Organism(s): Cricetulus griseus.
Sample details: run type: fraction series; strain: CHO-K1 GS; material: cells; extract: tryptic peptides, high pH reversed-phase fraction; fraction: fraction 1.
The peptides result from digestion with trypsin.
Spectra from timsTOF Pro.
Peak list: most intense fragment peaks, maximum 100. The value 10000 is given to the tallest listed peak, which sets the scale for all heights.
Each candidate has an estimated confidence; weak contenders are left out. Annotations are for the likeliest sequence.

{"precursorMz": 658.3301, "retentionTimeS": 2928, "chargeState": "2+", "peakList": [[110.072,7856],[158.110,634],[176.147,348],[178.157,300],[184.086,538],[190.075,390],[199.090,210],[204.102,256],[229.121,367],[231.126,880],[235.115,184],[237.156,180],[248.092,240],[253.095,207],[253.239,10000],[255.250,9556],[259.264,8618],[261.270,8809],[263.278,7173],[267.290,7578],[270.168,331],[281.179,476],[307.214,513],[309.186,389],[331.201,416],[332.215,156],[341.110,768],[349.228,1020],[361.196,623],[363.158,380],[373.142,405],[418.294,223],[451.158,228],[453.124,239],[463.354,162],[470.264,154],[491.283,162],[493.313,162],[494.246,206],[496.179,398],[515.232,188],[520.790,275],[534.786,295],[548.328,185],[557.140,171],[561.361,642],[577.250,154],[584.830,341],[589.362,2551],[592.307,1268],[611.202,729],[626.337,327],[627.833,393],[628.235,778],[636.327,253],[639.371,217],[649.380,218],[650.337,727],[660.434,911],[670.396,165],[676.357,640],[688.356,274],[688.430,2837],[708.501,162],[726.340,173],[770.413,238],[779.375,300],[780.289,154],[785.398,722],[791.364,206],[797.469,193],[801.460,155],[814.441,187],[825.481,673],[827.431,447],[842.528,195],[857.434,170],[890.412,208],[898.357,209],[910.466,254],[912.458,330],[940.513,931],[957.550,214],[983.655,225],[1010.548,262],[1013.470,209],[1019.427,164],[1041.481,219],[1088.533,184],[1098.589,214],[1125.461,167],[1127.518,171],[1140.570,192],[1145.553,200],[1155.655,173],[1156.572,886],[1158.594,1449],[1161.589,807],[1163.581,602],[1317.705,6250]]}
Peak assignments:
mz,ion
110.07,immonium H
248.09,y2+
418.29,b1+
534.79,b7++
561.36,a3+
589.36,b3+
592.31,b8++
611.20,y5-NH3+
628.24,y5+
660.43,a4+
688.43,b4+
825.48,b5+
898.36,y8+
940.51,b6+
Assignment: [+304.2071]-LGNVHDQDN (low)